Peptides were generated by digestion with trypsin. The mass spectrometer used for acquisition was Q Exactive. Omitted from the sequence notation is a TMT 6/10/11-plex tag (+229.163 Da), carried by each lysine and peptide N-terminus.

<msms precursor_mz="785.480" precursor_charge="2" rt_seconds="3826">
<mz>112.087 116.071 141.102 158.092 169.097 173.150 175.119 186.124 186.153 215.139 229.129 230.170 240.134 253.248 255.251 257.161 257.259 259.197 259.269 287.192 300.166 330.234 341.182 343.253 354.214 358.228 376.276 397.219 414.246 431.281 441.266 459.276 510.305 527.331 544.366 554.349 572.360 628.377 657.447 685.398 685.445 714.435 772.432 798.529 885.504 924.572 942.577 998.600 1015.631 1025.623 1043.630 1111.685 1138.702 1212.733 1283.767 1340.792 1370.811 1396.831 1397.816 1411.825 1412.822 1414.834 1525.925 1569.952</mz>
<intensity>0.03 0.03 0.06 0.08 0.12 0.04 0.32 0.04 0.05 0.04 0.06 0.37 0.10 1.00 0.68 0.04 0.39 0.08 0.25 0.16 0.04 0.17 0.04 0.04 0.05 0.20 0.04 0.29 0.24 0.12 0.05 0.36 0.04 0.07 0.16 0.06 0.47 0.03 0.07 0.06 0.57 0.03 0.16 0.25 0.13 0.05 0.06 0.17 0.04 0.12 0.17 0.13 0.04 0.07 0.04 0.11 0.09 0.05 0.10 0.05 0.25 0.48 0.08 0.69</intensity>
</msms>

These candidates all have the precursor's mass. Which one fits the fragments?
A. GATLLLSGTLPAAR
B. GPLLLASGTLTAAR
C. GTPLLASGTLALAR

Answer: A, GATLLLSGTLPAAR. Matched b and y ions per candidate: 18 for A, 3 for B and 3 for C.

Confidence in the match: 99%
Peak labels: p (1569.952); b5 (685.445); b4 (572.360); tag ion (230.170); b3 (459.276); y1 (175.119); y4-17 (397.219); b6 (798.529); y4 (414.246); b2 (358.228); a2 (330.234); y10 (998.600); b9 (1043.630); b1 (287.192); y8 (772.432); a4 (544.366); y11 (1111.685); b9-18 (1025.623); PA internal (169.097); a3 (431.281); PAA internal (240.134); y1-17 (158.092); a1 (259.197); a5 (657.447); y12 (1212.733); y5 (527.331); b8 (942.577); PA-28 internal (141.102); y7 (685.398); b4-18 (554.349); y2-17 (229.129); b3-18 (441.266); b8-18 (924.572); b10-18 (1138.702); a9 (1015.631); y5-17 (510.305); TL internal (215.139); y3-17 (300.166); y13 (1283.767); y6 (628.377); imm. R-17 (112.087)